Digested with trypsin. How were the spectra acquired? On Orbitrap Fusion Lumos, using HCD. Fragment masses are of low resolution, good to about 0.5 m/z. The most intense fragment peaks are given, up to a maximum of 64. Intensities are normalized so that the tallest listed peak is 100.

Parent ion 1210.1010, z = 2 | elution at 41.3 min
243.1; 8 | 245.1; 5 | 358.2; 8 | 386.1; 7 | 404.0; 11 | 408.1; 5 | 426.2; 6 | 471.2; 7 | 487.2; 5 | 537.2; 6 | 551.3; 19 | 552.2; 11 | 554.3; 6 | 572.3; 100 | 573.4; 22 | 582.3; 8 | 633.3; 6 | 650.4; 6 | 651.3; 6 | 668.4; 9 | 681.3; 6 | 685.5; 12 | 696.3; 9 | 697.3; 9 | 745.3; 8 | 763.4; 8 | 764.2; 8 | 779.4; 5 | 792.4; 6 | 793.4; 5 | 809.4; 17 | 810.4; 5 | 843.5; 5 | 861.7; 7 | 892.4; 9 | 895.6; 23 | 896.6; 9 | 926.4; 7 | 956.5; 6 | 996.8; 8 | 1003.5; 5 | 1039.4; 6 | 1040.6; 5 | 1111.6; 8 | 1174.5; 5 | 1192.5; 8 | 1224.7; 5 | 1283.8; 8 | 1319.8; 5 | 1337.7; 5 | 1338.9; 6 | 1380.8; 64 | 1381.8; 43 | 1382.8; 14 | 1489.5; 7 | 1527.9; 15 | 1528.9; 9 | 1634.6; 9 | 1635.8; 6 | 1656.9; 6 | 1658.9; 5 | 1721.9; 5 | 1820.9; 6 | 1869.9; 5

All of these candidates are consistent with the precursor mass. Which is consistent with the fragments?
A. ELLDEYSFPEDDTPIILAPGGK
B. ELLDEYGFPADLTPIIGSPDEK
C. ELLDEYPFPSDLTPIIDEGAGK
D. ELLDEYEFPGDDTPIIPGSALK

The answer is D, ELLDEYEFPGDDTPIIPGSALK.

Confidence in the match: 99%
Labelled peaks: 572.3 y6+, 685.5 y7+, 895.6 y9+, 996.8 y10+, 1111.6 y11+, 1283.8 y13+, 1380.8 y14+, 1527.9 y15+, 1656.9 y16+, 471.2 b4+, 763.4 b6+, 892.4 b7+, 1039.4 b8+, 554.3 y6-H2O+, 668.4 y7-NH3+, 582.3 b5-H2O+, 745.3 b6-H2O+, 573.4 y6+ M+1, 896.6 y9+ M+1, 1381.8 y14+ M+1, 1528.9 y15+ M+1